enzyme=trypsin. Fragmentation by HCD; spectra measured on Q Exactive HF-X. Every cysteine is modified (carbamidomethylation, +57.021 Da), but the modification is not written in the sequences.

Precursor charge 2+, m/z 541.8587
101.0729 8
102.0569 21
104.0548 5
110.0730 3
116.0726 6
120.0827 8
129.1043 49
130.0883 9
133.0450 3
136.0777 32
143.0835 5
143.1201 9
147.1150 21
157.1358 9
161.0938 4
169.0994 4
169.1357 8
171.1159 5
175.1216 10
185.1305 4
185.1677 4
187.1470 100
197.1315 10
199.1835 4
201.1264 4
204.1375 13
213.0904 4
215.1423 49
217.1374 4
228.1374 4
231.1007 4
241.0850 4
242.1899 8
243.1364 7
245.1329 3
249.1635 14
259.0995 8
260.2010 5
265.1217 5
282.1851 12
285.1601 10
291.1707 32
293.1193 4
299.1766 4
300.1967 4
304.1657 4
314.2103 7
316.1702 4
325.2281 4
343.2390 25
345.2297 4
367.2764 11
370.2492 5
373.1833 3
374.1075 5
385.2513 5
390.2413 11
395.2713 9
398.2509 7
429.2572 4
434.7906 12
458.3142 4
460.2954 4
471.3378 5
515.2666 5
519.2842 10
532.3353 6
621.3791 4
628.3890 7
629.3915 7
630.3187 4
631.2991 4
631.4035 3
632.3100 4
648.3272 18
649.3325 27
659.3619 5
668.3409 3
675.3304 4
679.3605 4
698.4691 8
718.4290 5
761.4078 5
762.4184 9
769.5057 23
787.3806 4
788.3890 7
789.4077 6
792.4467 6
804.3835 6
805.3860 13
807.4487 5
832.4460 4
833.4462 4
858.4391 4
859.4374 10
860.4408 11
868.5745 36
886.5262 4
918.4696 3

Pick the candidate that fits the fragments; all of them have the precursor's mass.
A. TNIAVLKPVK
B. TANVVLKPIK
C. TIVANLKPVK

Result: C, TIVANLKPVK.

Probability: 99%
Interpreted peaks:
y1-H2O 129.1043
y1-NH3 130.0883
y1 147.1150
a2 187.1470
b2-H2O 197.1315
b2 215.1423
internal VAN 285.1601
internal ANL 299.1766
b3 314.2103
y3-H2O 325.2281
y3 343.2390
b4 385.2513
y8²⁺ 434.7906
b9-NH3²⁺ 460.2954
y4 471.3378
y6 698.4691
y7 769.5057
y8 868.5745